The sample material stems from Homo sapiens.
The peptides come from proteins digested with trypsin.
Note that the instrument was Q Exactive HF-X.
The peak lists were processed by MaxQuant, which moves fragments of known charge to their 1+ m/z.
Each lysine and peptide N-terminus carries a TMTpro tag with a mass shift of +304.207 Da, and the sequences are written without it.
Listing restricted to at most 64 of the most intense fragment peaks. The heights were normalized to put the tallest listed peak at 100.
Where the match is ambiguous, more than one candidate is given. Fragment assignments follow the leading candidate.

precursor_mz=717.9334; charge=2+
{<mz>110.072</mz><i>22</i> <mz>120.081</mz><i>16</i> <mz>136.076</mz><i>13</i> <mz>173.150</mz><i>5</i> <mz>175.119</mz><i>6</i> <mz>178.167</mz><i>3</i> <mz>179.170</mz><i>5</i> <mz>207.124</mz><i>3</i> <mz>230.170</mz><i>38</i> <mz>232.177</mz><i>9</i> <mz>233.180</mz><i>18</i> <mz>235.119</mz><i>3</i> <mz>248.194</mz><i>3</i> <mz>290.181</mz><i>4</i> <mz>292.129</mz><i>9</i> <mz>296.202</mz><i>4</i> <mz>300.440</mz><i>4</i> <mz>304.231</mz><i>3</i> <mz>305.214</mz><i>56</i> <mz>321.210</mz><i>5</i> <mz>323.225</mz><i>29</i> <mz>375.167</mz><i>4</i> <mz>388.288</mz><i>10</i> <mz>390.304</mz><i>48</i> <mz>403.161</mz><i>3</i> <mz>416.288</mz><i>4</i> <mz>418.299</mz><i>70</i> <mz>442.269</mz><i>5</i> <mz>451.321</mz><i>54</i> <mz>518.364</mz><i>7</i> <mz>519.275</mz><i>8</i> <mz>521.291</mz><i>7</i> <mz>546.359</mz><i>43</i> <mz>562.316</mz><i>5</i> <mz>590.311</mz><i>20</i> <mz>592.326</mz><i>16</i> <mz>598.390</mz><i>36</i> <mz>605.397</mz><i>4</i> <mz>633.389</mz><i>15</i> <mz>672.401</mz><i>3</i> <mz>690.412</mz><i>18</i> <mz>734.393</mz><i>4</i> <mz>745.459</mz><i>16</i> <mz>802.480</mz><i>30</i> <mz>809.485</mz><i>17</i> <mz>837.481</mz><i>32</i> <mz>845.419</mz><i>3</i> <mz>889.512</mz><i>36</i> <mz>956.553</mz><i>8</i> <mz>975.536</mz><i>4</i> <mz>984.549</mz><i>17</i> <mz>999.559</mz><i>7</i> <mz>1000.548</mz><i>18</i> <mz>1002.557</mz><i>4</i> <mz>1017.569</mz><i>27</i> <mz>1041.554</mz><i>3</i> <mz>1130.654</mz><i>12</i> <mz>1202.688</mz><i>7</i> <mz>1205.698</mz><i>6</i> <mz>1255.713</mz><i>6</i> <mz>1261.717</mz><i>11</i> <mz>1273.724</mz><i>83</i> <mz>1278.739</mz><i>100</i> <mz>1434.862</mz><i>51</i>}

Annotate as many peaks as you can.
451.321 -> y1; 598.390 -> y2; 745.459 -> y3; 802.480 -> y4; 889.512 -> y5; 1017.569 -> y6; 418.299 -> b1; 546.359 -> b2; 633.389 -> b3; 690.412 -> b4; 837.481 -> b5; 984.549 -> b6; 999.559 -> y6-H2O; 1000.548 -> y6-NH3; 672.401 -> b4-H2O; 390.304 -> a1; 518.364 -> a2; 605.397 -> a3; 809.485 -> a5; 956.553 -> a6; 1434.862 -> p; 292.129 -> int(SGF); 120.081 -> Imm-F; 305.214 -> whole tag

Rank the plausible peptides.
IQSGFFK, 99%

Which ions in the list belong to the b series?
b1, b2, b3, b4, b5 and b6.